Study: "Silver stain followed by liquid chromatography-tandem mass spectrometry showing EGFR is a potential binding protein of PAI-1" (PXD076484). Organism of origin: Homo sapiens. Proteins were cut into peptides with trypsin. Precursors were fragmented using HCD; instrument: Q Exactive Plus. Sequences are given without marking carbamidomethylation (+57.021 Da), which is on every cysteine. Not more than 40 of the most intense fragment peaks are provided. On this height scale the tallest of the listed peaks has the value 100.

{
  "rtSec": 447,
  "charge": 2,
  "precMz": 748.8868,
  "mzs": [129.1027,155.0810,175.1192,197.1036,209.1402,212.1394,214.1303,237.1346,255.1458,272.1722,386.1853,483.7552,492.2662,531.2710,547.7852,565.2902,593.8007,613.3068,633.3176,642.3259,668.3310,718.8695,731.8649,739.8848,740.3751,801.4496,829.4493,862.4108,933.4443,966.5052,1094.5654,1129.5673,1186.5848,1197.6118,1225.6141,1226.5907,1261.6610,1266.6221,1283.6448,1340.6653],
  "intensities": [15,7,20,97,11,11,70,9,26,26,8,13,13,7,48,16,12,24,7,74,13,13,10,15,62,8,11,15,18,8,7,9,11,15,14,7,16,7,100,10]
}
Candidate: GRPGPVAGHHQMPR (99%)
Calculated monoisotopic mass: 1495.7579 Da
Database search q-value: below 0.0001
Neutral mass: 1495.759 Da
Identified fragments: y1 = 175.1192, y2 = 272.1722, y4 = 531.2710, y5 = 668.3310, y7 = 862.4108, y8 = 933.4443, y10 = 1129.5673, y10^2 = 565.2902, y11 = 1186.5848, y11^2 = 593.8007, y12 = 1283.6448, y12^2 = 642.3259, b2 = 214.1303, b9 = 829.4493, b10 = 966.5052, b10^2 = 483.7552, b11 = 1094.5654, b11^2 = 547.7852, b12 = 1225.6141, b12^2 = 613.3068, y2-NH3 = 255.1458, y3-NH3 = 386.1853, y12-NH3 = 1266.6221, b2-NH3 = 197.1036, a9 = 801.4496, a12 = 1197.6118, prec-H2O^2 = 739.8848, prec-NH3^2 = 740.3751, int(PG) = 155.0810